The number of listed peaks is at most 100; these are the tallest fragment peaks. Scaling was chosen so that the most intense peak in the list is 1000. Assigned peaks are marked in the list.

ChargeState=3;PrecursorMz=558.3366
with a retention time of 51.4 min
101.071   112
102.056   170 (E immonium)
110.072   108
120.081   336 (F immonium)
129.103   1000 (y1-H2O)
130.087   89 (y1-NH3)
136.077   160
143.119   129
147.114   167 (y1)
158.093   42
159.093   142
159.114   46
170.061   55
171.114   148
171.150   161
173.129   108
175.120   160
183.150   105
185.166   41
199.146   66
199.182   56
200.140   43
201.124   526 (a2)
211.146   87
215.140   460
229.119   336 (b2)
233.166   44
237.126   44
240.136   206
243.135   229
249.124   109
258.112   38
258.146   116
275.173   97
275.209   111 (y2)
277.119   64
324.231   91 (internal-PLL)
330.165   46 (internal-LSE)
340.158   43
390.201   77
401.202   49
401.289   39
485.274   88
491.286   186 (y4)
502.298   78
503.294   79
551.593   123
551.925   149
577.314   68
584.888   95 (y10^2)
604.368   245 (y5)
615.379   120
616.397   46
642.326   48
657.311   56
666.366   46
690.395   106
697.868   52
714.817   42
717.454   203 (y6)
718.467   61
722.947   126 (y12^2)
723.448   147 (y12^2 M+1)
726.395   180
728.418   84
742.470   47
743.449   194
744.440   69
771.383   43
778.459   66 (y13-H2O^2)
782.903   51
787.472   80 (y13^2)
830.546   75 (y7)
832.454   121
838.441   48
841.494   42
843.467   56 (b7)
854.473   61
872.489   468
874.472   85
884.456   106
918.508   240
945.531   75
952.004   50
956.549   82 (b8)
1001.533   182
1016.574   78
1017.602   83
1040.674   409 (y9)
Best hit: VEFEKPLLLLSEKK [firm, 99%]
Mods: none; Formula: C79H133N17O22; Backbone bonds with an ion: 10 of 13; Protein's organism: Saccharomyces cerevisiae; Observed mass: 1671.988 Da; Stretches of unproven order: F3-E4, P6-L7, S11-E12

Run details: organism=Saccharomyces cerevisiae. The sample: material: mitochondria; genotype: wild type; method: Orbitrap Exploris 480, DDA positive mode. Protease: trypsin. Fragmentation = HCD.